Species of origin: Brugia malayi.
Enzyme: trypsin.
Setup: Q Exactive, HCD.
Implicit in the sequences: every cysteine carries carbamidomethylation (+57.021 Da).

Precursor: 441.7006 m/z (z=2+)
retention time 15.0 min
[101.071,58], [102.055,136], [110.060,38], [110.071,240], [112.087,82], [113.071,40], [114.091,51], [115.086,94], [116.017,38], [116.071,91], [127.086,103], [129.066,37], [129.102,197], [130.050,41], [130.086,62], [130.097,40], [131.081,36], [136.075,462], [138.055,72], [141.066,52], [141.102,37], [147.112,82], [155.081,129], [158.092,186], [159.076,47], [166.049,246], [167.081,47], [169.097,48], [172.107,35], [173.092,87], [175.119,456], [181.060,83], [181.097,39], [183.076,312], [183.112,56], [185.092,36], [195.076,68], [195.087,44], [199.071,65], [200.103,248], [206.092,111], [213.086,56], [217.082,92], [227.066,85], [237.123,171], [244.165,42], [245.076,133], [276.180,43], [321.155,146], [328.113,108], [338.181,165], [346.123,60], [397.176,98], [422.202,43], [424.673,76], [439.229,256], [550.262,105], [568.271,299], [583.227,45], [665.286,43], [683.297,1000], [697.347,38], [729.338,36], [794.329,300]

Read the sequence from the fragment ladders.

Since the precursor at m/z 441.7006 has charge 2+, its neutral mass is 881.387 Da.

Beginning at water plus a proton (19.018), read the y ions from the C-terminus:
y1 175.119: +156.101 = R
y2 338.181: +163.062 = Y
y3 439.229: +101.048 = T
y4 568.271: +129.042 = E
y5 683.297: +115.026 = D
Step from the final y ion to the whole peptide (MH+): 199.10 = a mass that would fit A + Q

Together the steps give {199.10}DETYR, with each open stretch written as its mass.

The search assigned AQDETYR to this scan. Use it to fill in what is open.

AQ accounts for the 199.10 gap (calc. 199.096).
The whole peptide comes to 881.388 Da, against 881.387 measured.

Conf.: high
Peak assignments: 101.071 (imm(Q)), 102.055 (imm(E)), 112.087 (imm(R-17)), 136.075 (imm(Y)), 158.092 (y1-17), 172.107 (a2), 175.119 (y1), 183.076 (b2-17), 200.103 (b2), 217.082 (internal DE-28), 227.066 (internal DE-18), 245.076 (internal DE), 321.155 (y2-17), 328.113 (internal DET-18), 338.181 (y2), 346.123 (internal DET), 397.176 (y6-18(2+)), 422.202 (y3-17), 439.229 (y3), 550.262 (y4-18), 568.271 (y4), 665.286 (y5-18), 683.297 (y5), 794.329 (y6-17)